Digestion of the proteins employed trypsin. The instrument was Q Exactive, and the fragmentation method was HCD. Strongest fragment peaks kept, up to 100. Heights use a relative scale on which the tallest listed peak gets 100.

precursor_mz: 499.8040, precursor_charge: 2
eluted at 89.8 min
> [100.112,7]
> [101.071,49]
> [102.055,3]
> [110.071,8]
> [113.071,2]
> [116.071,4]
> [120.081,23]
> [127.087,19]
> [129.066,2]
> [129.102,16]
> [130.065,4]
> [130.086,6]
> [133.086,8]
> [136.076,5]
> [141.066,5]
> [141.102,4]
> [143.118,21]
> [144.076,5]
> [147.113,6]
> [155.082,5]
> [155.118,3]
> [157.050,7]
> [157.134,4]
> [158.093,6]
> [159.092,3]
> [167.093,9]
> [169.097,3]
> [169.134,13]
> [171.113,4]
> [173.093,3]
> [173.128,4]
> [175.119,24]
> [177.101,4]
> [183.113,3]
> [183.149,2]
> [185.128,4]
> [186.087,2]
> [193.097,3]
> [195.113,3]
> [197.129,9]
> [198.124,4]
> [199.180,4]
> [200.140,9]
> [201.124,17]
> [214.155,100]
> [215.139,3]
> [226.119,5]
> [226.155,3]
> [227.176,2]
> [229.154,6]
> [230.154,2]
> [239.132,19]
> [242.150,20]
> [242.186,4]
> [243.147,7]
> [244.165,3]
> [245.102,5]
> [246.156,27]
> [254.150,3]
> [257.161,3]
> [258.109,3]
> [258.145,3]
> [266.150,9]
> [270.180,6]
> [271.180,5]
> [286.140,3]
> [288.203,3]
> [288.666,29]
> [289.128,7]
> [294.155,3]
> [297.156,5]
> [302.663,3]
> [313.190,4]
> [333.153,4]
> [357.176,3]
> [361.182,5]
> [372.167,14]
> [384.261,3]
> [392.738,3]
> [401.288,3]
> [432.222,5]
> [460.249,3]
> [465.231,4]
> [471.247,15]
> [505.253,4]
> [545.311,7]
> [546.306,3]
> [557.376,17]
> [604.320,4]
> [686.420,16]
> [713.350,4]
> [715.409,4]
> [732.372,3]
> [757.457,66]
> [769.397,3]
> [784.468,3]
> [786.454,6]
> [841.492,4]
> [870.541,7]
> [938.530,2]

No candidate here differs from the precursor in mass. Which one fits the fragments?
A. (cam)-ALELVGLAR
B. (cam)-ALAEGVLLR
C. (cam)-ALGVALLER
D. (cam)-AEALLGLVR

B, peptide (cam)-ALAEGVLLR. Ion types: b and y; matched: 6 for A, 10 for B, 5 for C and 5 for D.

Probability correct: 85%
Labelled peaks: a1 = 101.071, Imm-E = 102.055, b1 = 129.066, y1-17 = 158.093, y1 = 175.119, a2 = 214.155, b2 = 242.150, internal AEG = 258.109, internal GVL = 270.180, y2-17 = 271.180, internal EGV = 286.140, y2 = 288.203, b3 = 313.190, internal AEGV = 357.176, y3-17 = 384.261, y3 = 401.288, y5 = 557.376, y6 = 686.420, y7 = 757.457, y8 = 870.541